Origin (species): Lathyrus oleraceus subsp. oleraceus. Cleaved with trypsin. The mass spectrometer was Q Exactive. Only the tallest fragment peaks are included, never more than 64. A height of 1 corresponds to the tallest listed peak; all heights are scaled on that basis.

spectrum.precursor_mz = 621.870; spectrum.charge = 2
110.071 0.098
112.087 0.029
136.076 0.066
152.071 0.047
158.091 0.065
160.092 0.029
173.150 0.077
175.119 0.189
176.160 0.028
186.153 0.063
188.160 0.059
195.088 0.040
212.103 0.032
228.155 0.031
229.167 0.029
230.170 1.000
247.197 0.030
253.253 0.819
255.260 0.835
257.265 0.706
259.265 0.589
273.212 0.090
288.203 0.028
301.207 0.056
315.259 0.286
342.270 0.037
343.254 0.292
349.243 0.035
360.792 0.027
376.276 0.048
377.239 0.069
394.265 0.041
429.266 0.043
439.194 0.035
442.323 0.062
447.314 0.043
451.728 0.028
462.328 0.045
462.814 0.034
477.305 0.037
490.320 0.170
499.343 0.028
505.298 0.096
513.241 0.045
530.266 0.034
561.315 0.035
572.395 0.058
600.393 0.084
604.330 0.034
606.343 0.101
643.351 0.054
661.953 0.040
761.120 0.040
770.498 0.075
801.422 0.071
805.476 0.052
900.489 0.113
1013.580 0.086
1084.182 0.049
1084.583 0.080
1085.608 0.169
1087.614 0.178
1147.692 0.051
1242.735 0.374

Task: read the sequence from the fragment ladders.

With a charge of 2+, the precursor at m/z 621.870 amounts to 1241.725 Da as a neutral molecule.

y fragments, read from the C-terminus, starting with one water and one proton (19.018):
y1 175.119: +156.101 = R
y 530.266: +355.147 = residues not identified by this step
y 643.351: +113.085 = L/I
y 801.422: +158.071 = tentatively A + S, or G + T, order unknown
y 900.489: +99.067 = V
MH+ minus the last y ion: 342.24 = L/I with the terminal +229.16

The b-ion series, read from the N-terminus, with a start of 1.007 (one proton):
b1 343.254: +342.247 = L/I with the terminal +229.16
b2 442.323: +99.069 = V
b3 499.343: +57.020 = G
b4 600.393: +101.050 = T
b6 770.498: +170.105 = tentatively A + V, or G + L/I, order unknown

Given the precursor mass, the b ion at 770.498 and the y ion at 530.266 break bonds that are 57.02 apart: G
Given the precursor mass, the b ion at 770.498 and the y ion at 175.119 break bonds that are 298.12 apart: residues not identified by this step

What the steps support is (tmt)-LVGTLG<298.12>R; they leave the rest open. Each L may be isoleucine.

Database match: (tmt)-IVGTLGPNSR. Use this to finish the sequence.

298.12 = PNS (calculated 298.128)
The whole peptide comes to 1241.729 Da, against 1241.725 measured.

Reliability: firm
What each peak is:
| m/z | ion |
|---|---|
| 230.170 | tag ion |
| 1242.735 | parent+ |
| 343.254 | b(1)+ |
| 315.259 | a(1)+ |
| 175.119 | y(1)+ |
| 900.489 | y(9)+ |
| 600.393 | b(4)+ |
| 770.498 | b(6)+ |
| 801.422 | y(8)+ |
| 158.091 | y(1)-NH3+ |
| 442.323 | b(2)+ |
| 572.395 | a(4)+ |
| 643.351 | y(6)+ |
| 513.241 | y(5)-NH3+ |
| 530.266 | y(5)+ |
| 112.087 | immonium R-NH3 |
| 499.343 | b(3)+ |